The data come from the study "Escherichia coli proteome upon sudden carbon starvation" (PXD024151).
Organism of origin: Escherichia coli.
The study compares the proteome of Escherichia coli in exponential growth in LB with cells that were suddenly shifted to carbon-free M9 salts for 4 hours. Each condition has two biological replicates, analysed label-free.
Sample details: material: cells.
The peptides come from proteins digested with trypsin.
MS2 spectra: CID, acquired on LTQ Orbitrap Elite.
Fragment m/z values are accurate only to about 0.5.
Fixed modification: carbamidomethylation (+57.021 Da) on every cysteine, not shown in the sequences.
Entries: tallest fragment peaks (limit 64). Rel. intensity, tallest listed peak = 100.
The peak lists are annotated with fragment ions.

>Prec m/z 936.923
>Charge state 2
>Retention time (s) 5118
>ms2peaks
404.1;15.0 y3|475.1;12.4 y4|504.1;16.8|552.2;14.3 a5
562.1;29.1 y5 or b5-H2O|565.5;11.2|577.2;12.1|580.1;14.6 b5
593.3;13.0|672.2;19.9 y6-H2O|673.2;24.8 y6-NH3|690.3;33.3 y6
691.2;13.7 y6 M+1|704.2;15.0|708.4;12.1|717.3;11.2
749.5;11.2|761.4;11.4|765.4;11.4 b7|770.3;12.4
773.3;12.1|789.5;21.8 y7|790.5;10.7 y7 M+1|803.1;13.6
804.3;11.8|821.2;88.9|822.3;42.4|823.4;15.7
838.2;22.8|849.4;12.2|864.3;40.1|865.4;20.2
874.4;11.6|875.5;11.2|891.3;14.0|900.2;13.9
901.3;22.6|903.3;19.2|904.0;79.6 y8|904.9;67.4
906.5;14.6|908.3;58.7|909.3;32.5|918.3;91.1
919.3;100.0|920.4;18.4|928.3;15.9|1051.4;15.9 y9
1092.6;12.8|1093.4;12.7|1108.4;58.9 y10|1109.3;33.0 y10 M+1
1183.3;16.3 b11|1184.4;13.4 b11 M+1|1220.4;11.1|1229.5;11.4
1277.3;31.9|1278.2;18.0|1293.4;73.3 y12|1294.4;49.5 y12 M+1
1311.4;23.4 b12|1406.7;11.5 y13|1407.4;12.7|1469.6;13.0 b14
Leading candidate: FGMMLGQGM[+15.9949]DVQSAQEK
Confidence in the match: 0.99
PTMs: oxidation on M9
Elemental formula: C77H125N21O27S3
Intensity explained: 38%
Backbone bonds with an ion: 10 of 16
Protein match: Glycerol-3-phosphate dehydrogenase [NAD(P)+] (gpsA, P0A6S9)
Organism: Escherichia coli
Neutral mass: 1871.831 Da